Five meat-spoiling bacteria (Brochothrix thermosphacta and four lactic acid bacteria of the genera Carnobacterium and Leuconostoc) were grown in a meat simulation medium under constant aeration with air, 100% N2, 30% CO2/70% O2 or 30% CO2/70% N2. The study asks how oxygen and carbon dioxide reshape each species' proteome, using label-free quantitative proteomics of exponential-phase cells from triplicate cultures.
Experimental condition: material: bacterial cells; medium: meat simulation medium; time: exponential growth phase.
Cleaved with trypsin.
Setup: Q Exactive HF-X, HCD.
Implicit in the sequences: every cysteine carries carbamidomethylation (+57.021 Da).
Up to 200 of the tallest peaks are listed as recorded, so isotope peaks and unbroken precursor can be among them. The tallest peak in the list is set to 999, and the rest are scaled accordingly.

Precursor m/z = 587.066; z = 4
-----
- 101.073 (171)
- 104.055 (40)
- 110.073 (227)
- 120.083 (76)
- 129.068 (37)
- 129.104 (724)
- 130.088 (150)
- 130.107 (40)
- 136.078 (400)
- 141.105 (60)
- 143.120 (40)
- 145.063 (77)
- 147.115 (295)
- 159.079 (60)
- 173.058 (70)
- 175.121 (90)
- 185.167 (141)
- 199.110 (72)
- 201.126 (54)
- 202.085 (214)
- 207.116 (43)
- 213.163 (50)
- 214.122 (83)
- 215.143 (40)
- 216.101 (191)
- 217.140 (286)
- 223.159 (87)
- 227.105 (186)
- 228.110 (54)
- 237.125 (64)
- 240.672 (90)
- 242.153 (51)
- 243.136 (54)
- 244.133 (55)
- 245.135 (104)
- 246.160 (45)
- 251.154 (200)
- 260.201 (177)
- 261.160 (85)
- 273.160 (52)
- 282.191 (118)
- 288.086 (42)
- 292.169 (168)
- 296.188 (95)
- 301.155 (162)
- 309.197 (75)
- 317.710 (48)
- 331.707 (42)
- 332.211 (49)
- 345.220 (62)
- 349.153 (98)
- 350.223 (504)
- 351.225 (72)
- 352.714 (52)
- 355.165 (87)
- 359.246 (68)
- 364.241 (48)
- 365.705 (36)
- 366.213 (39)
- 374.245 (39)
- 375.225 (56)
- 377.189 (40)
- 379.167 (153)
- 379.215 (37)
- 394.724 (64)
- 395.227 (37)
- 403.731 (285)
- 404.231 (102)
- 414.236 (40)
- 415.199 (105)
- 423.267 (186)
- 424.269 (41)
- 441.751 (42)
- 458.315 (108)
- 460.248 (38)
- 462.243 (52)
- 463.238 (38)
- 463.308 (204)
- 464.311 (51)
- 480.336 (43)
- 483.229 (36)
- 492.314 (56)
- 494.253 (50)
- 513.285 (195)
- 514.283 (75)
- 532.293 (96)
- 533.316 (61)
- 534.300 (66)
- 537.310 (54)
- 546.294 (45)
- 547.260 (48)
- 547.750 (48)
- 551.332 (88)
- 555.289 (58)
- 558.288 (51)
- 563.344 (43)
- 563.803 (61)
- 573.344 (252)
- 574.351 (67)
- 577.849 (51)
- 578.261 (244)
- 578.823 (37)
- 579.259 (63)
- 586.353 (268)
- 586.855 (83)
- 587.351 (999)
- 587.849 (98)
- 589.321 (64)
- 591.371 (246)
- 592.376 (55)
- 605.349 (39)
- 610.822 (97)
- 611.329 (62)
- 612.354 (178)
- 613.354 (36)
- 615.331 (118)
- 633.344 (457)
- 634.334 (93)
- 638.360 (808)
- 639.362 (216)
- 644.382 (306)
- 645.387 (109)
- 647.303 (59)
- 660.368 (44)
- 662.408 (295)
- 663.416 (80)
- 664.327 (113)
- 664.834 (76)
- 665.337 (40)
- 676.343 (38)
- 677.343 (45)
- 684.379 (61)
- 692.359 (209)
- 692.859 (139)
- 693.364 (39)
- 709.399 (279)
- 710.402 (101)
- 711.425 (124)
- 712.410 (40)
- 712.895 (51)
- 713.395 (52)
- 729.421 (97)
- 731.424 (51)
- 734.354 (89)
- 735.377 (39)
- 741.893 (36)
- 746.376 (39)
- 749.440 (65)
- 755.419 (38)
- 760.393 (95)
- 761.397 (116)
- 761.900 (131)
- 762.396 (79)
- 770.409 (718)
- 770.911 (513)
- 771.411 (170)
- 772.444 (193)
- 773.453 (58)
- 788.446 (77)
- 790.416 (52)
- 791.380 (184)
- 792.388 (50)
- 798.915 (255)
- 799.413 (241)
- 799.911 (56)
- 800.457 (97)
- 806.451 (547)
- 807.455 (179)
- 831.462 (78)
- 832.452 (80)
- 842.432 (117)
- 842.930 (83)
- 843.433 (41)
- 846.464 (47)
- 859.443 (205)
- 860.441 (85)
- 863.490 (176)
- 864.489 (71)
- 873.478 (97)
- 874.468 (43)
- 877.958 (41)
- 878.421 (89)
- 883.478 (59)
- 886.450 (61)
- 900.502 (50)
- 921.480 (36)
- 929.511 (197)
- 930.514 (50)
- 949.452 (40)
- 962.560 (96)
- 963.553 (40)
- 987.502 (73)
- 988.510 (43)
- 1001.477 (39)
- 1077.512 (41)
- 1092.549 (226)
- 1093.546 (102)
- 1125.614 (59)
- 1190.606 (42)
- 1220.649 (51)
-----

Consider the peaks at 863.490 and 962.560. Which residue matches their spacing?
The spacing comes out at 99.070. That corresponds to valine (V), residue mass 99.068.

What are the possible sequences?
1. VLHIQASGGVYKGNDPASQYLK	probable

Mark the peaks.
- 147.115: y1
- 260.201: y2
- 423.267: y3
- 551.332: y4
- 638.360: y5
- 709.399: y6
- 921.480: y8
- 1092.549: y10
- 1220.649: y11
- 610.822: y11(2+)
- 692.359: y12(2+)
- 741.893: y13(2+)
- 798.915: y15(2+)
- 842.432: y16(2+)
- 877.958: y17(2+)
- 213.163: b2
- 350.223: b3
- 463.308: b4
- 591.371: b5
- 296.188: b5(2+)
- 662.408: b6
- 331.707: b6(2+)
- 749.440: b7
- 375.225: b7(2+)
- 403.731: b8(2+)
- 863.490: b9
- 962.560: b10
- 1125.614: b11
- 712.895: b14(2+)
- 770.409: b15(2+)
- 546.294: b16(3+)
- 129.104: y1-H2O
- 130.088: y1-NH3
- 533.316: y4-H2O
- 534.300: y4-NH3
- 332.211: b3-H2O
- 731.424: b7-H2O
- 788.446: b8-H2O
- 394.724: b8-H2O(2+)
- 846.464: b9-NH3
- 761.397: b15-H2O(2+)
- 761.900: b15-NH3(2+)
- 185.167: a2
- 145.063: int SG
- 159.079: int AS
- 202.085: int SGG
- 214.122: int GGV
- 216.101: int SQ
- 223.159: int LH-CO
- 242.153: int IQ
- 251.154: int LH
- 292.169: int YK
- 301.155: int SGGV
- 364.241: int LHI
- 377.189: int GGVY
- 379.167: int SQY
- 379.215: int HIQ
- 415.199: int KGND
- 463.238: int YKGN
- 547.260: int PASQY
- 101.073: immonium Q
- 110.073: immonium H
- 136.078: immonium Y
- 130.107: y1-H2O iso1
- 351.225: b3 iso1
- 395.227: b8-H2O(2+) iso1
- 404.231: b8(2+) iso1
- 424.269: y3 iso1
- 464.311: b4 iso1
- 592.376: b5 iso1
- 611.329: y11(2+) iso1
- 639.362: y5 iso1
- 663.416: b6 iso1
- 692.859: y12(2+) iso1
- 693.364: y12(2+) iso2
- 710.402: y6 iso1
- 713.395: b14(2+) iso1
- 762.396: b15-NH3(2+) iso1
- 770.911: b15(2+) iso1
- 771.411: b15(2+) iso2
- 799.413: y15(2+) iso1
- 799.911: y15(2+) iso2
- 842.930: y16(2+) iso1
- 843.433: y16(2+) iso2
- 864.489: b9 iso1
- 1093.546: y10 iso1
Probably co-isolated: AYNLVVPPSGR, 2+, precursor 586.83. Ions: y1 175.121, b3 349.153, b4 462.243, y5 513.285, y6 612.354, y7 711.425